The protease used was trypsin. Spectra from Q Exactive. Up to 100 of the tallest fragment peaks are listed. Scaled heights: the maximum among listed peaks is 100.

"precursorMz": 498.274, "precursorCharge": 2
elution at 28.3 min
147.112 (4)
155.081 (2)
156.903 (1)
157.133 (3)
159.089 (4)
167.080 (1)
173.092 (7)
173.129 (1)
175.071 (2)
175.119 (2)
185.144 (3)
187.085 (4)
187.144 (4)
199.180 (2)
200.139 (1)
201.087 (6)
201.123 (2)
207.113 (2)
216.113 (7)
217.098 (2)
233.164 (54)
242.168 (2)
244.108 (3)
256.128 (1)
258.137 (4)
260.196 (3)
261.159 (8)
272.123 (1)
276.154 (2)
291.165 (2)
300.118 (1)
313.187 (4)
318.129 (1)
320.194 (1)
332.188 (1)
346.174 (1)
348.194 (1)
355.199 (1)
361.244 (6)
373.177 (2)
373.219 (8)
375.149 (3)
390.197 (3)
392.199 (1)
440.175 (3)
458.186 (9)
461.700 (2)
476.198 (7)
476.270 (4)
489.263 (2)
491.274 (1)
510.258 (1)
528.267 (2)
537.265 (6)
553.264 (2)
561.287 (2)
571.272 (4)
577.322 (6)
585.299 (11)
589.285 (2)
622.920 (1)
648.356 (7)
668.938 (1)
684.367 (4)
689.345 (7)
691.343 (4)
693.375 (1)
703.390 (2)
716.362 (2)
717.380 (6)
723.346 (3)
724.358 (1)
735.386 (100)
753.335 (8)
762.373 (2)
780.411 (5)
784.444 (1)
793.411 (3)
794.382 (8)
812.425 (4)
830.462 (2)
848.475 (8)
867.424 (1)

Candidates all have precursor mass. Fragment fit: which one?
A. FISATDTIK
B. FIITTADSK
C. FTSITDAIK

Option A.

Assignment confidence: near certain
Labelled peaks:
* 147.112 = y1
* 155.081 = internal AT-H2O
* 173.092 = internal AT
* 173.129 = internal IS-CO
* 201.123 = internal IS
* 233.164 = a2
* 260.196 = y2
* 261.159 = b2
* 300.118 = internal TDT-H2O
* 318.129 = internal TDT
* 320.194 = a3
* 348.194 = b3
* 361.244 = y3
* 375.149 = internal SATD
* 476.270 = y4
* 489.263 = p-H2O++
* 577.322 = y5
* 648.356 = y6
* 717.380 = y7-H2O
* 735.386 = y7
* 830.462 = y8-H2O
* 848.475 = y8